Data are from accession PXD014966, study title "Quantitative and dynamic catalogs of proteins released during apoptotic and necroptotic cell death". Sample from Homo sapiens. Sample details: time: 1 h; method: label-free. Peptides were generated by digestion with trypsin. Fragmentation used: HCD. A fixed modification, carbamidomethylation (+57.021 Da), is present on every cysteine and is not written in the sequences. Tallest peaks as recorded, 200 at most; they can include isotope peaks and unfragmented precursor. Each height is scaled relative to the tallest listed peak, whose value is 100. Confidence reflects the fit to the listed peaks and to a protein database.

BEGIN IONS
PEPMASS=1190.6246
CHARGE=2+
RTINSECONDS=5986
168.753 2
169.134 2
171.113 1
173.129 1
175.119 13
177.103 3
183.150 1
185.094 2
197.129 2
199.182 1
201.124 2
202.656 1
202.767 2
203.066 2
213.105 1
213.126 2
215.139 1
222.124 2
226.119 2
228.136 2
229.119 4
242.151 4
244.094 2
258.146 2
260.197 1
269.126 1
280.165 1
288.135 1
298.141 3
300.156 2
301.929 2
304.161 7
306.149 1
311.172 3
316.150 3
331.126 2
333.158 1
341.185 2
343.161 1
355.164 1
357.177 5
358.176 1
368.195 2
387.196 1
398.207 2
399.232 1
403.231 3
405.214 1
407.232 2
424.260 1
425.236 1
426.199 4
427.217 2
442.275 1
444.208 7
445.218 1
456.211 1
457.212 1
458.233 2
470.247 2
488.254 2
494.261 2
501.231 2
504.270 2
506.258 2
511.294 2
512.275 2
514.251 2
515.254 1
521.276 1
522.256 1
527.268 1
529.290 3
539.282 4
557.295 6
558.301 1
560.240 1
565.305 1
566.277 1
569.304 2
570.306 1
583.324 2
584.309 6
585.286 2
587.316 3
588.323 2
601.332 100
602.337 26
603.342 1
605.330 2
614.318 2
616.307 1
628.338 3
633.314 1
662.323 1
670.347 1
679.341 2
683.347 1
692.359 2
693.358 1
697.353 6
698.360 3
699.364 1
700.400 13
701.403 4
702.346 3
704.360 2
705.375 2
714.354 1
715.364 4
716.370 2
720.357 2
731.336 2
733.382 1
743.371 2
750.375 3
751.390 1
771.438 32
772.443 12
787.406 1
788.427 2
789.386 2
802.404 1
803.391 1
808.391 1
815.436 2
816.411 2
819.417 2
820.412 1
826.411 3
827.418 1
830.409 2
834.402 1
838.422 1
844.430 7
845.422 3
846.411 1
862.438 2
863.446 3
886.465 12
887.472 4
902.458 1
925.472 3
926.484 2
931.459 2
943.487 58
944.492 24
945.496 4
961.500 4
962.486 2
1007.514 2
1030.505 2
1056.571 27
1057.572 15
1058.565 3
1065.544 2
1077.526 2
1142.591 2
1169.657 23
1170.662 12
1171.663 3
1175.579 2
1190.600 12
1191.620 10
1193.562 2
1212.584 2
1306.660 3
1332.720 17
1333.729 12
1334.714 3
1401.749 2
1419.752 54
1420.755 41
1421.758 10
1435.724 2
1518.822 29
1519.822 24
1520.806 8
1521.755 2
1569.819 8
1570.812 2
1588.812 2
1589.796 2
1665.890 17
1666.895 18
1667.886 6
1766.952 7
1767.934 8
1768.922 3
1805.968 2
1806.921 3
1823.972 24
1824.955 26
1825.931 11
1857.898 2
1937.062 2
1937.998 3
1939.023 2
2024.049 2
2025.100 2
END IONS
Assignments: 175.119 y1 +R | 304.161 y2 +E | 403.231 y3 +V | 601.332 y5 +PT | 700.400 y6 +V | 771.438 y7 +A | 886.465 y8 +D | 943.487 y9 +G | 1056.571 y10 +L | 1169.657 y11 +L | 1332.720 y12 +Y | 1419.752 y13 +S | 1518.822 y14 +V | 1665.890 y15 +F | 1766.952 y16 +T | 1823.972 y17 +G | 242.151 b3 +GAL | 357.177 b4 +D | 444.208 b5 +S | 557.295 b6 +L | 614.318 b7 +G | 715.364 b8 +T | 862.438 b9 +F | 961.500 b10 +V | 583.324 y5-18 | 584.309 y5-17 | 925.472 y9-18 | 1401.749 y13-18 | 1806.921 y17-17 | 426.199 b5-18 | 539.282 b6-18 | 697.353 b8-18 | 844.430 b9-18 | 1306.660 b13-18 | 169.134 int VP-28 | 171.113 int LG | 173.129 int SL-28 | 197.129 int VP | 201.124 int SL | 203.066 int DS | 229.119 int LD | 244.094 int GDA | 258.146 int SLG | 298.141 int LDS-18 | 300.156 int ALD | 316.150 int LDS | 343.161 int GDAV | 405.214 int GTFV | 427.217 int PTVE | 558.301 b6 13C | 602.337 y5 13C | 603.342 y5 13C2 | 698.360 b8-18 13C | 699.364 b8-18 13C2 | 701.403 y6 13C | 716.370 b8 13C | 772.443 y7 13C | 887.472 y8 13C | 926.484 y9-18 13C | 944.492 y9 13C | 945.496 y9 13C2 | 1057.572 y10 13C | 1170.662 y11 13C | 1171.663 y11 13C2 | 1333.729 y12 13C | 1420.755 y13 13C | 1421.758 y13 13C2 | 1519.822 y14 13C | 1666.895 y15 13C | 1667.886 y15 13C2
Hits: {"GALDSLGTFVSYLLGDAVPTVER": "secure, 99%"}
Modified residues: none; Theoretical neutral mass: 2379.2322 Da; Backbone bonds with an ion: 19 of 22; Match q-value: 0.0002; Taxon: Homo sapiens; Precursor neutral mass: 2379.235 Da; Order taken from the database: G1-L3, P19-T20